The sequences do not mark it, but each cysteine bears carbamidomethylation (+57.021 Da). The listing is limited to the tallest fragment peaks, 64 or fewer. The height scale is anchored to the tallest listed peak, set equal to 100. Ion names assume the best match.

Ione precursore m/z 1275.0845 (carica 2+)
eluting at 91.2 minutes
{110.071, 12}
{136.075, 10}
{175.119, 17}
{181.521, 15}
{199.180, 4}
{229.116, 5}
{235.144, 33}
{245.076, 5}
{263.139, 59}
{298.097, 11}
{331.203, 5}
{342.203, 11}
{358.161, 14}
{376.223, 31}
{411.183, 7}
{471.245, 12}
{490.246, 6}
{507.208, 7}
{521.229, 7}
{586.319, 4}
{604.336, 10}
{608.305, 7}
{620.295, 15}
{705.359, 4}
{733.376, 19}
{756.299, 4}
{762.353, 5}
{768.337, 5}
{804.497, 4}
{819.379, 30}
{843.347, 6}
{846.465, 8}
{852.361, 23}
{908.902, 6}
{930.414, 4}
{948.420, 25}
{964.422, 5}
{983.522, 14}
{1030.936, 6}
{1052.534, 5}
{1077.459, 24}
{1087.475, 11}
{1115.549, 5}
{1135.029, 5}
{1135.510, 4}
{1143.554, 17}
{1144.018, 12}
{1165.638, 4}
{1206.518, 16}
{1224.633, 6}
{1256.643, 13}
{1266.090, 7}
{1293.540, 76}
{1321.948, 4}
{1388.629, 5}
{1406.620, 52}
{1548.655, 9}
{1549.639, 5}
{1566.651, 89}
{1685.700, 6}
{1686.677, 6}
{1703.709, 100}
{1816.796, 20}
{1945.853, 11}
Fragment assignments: 175.12: y1, 490.25: y3, 762.35: y6, 819.38: y7, 948.42: y8, 1077.46: y9, 1206.52: y10, 1293.54: y11, 1406.62: y12, 1566.65: y13, 1703.71: y14, 852.36: y14++, 1816.80: y15, 908.90: y15++, 1945.85: y16, 1030.94: y17++, 1087.48: y18++, 1144.02: y19++, 263.14: b2, 376.22: b3, 604.34: b5, 733.38: b6, 846.47: b7, 983.52: b8, 1143.55: b9, 1256.64: b10, 930.41: y8-H2O, 1388.63: y12-H2O, 1548.66: y13-H2O, 1549.64: y13-NH3, 1685.70: y14-H2O, 1686.68: y14-NH3, 843.35: y14-H2O++, 964.42: y16-H2O++, 1135.03: y19-H2O++, 1135.51: y19-NH3++, 586.32: b5-H2O, 235.14: a2, 1266.09: precursor-H2O++, 245.08: internal DE, 298.10: internal HC, 342.20: internal ILD, 358.16: internal LDE, 411.18: internal IHC, 471.25: internal ILDE, 110.07: imm(H), 136.08: imm(Y)
Best match: YVILDEIHCISEEEGGSQWER
Certainty: 0.99
Modifications: only the fixed ones
Elemental formula: C110H165N29O39S
Mass error: +0.2 ppm
Explained intensity: 89%
Cleavages seen: 16 of 20
Source protein: DEAD/DEAH box helicase domain-containing protein (TGME49_294350, A0A125YTI6)
Location: 1486-1506
Residues the ladder does not order: Y1-V2, G16-Q18, W19-E20

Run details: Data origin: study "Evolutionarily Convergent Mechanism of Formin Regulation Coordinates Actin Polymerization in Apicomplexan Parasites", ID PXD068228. Sample from Toxoplasma gondii ME49. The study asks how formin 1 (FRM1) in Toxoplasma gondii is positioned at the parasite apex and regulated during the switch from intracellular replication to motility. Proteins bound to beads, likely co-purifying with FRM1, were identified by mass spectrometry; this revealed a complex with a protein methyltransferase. Recorded for this sample: strain: ME49; extract: in-gel tryptic digest. The protein sample was treated with trypsin for digestion. What were the spectra measured on? Orbitrap Eclipse.